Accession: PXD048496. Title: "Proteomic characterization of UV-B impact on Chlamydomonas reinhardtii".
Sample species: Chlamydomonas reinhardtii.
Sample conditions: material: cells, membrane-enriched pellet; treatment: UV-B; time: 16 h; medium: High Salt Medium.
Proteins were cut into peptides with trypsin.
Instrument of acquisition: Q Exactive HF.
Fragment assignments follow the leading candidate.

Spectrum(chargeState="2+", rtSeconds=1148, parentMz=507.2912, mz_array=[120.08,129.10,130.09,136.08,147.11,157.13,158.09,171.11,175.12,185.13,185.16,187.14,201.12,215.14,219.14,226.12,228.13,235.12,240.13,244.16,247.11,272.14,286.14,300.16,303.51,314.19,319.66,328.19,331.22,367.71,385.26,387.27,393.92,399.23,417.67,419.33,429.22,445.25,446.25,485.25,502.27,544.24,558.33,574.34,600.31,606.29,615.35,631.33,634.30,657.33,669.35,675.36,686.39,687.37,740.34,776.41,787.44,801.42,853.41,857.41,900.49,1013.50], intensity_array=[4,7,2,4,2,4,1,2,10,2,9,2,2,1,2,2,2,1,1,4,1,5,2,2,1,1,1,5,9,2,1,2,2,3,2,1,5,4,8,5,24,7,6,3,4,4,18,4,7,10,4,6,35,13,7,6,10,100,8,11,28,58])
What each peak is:
175.12	y_1 +R
445.25	y_4 +GVN
502.27	y_5 +G
615.35	y_6 +L
686.39	y_7 +A
801.42	y_8 +D
900.49	y_9 +V
328.19	b_3 +LVD
399.23	b_4 +A
158.09	y_1-NH3
485.25	y_5-NH3
185.16	a_2
157.13	internal AL-CO
171.11	internal LG
185.13	internal AL
228.13	internal LGG
286.14	internal VDA
300.16	internal DAL
Call: LVDALGGVNR
Estimated confidence: 99%
Elemental formula: C43H76N14O14; Error: +1.3 ppm; Matched intensity: 51%; Bonds covered: 7 of 9; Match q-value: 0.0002